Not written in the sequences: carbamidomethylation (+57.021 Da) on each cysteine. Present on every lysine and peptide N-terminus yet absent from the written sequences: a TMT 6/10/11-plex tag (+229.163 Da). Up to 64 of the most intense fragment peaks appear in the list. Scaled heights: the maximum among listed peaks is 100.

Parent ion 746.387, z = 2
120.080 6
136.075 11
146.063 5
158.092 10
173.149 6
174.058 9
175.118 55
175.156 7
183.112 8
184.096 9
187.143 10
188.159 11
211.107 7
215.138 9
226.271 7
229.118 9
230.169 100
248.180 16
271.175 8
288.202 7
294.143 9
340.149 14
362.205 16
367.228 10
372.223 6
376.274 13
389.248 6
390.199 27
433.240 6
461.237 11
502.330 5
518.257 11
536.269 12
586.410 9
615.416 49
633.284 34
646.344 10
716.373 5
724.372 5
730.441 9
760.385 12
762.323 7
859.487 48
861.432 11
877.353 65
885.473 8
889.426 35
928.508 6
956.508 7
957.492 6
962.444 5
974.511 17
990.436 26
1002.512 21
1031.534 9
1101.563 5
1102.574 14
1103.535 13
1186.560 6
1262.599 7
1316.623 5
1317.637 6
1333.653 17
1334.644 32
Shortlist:
* CAGN(+0.98)EDIITLR, 99%
PTMs: deamidation on N4
Calculated monoisotopic mass: 1490.7602 Da
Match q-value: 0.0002
Source protein: Proliferating cell nuclear antigen (PCNA, P12004)
Location: 81-91
Species: Homo sapiens
Residues whose order the peaks leave open: none
Interpreted peaks: 158.092 is y1-NH3, 175.118 is y1, 187.143 is int(IT-CO), 215.138 is int(IT), 229.118 is int(DI), 230.169 is tag ion, 271.175 is y2-NH3, 288.202 is y2, 362.205 is a1, 372.223 is y3-NH3, 389.248 is y3, 390.199 is b1, 433.240 is a2, 461.237 is b2, 502.330 is y4, 518.257 is b3, 615.416 is y5, 633.284 is b4, 730.441 is y6, 762.323 is b5, 859.487 is y7, 877.353 is b6, 956.508 is y8-H2O, 957.492 is y8-NH3, 962.444 is a7, 974.511 is y8, 990.436 is b7, 1031.534 is y9, 1102.574 is y10, 1186.560 is b9-H2O

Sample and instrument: The sample material stems from Homo sapiens. Peptides were generated by digestion with trypsin. Which instrument and fragmentation? Orbitrap Fusion and HCD.